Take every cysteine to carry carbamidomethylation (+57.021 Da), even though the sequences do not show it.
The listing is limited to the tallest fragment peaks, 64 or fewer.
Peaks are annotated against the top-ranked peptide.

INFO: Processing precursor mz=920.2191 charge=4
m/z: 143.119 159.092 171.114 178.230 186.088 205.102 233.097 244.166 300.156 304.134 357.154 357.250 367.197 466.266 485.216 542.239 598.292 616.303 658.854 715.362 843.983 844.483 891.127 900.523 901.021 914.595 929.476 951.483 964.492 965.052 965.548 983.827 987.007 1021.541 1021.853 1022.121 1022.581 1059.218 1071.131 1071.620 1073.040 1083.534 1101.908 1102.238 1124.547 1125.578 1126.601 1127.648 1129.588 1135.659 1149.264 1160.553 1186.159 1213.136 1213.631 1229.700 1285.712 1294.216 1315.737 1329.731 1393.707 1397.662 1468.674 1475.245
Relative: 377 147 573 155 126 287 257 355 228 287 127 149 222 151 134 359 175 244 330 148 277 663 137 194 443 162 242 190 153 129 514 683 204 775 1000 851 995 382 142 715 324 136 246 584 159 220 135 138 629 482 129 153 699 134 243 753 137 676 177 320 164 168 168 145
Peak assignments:
| m/z | ion |
|---|---|
| 983.83 | y25+++ |
| 1129.59 | y20++ |
| 1102.24 | y29+++ iso1 |
| 1059.22 | y27+++ |
| 658.85 | y11++ |
| 1073.04 | y19++ |
| 205.10 | a2 |
| 304.13 | b3 |
| 233.10 | b2 |
| 1101.91 | y29+++ |
| 929.48 | y24+++ |
| 1125.58 | y30+++ |
| 987.01 | y17++ |
| 951.48 | y16++ |
| 1393.71 | y24++ |
| 159.09 | immonium W |
| 1475.25 | y25++ |
| 891.13 | y23+++ |
| 485.22 | b6-H2O |
| 1149.26 | y31+++ |
Proposed peptide: TMAAGALLYDNWILTAAHAVYDQREDTASLQIR, 90%
Modified residues: none
Chemical formula: C162H253N45O51S
Precursor mass error: +4.5 ppm
Intensity explained: 28%
Bonds covered: 12 of 32
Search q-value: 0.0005
Neutral mass: 3676.847 Da
Order taken from the database: T1-M2, G5-A6, N11-I13, T15-A16, H18-D22, Q23-R33

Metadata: The sample was digested using trypsin. How were the spectra acquired? On Orbitrap Fusion Lumos, using HCD.